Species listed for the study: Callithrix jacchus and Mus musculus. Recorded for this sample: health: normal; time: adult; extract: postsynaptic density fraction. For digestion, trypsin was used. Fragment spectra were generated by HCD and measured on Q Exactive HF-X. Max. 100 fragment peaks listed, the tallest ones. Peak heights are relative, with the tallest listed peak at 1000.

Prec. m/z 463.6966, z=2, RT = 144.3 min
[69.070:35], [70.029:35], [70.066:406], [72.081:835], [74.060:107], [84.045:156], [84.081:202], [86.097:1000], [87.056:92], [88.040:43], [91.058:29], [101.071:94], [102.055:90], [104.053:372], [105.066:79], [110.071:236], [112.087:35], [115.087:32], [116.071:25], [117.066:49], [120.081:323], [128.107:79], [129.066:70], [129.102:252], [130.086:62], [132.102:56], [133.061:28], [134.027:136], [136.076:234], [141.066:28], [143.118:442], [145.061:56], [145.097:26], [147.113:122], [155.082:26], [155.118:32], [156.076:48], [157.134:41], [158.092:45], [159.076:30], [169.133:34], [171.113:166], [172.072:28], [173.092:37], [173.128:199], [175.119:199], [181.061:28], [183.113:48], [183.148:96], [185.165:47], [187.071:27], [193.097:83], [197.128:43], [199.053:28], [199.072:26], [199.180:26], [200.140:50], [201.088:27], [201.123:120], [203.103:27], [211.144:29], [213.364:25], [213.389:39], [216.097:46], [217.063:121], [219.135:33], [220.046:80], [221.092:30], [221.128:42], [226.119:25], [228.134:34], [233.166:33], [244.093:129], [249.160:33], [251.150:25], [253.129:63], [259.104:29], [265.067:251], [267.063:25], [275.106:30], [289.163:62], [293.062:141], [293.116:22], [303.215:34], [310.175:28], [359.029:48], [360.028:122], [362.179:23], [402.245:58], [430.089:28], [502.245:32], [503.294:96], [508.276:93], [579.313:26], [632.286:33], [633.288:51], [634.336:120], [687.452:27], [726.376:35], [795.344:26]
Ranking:
1. MC(cm)MTLGGR 99%
Calculated mass: 925.3820 Da
Order not fixed by the main ion series: none
Annotated peaks:
  86.097 Imm-L/I
  104.053 Imm-M
  265.067 a2
  175.119 y1
  293.062 b2
  634.336 y6
  74.060 Imm-T
  503.294 y5
  289.163 y3
  402.245 y4
  158.092 y1-NH3
  112.087 Imm-R-NH3
  228.134 int(LGG)
  795.344 y7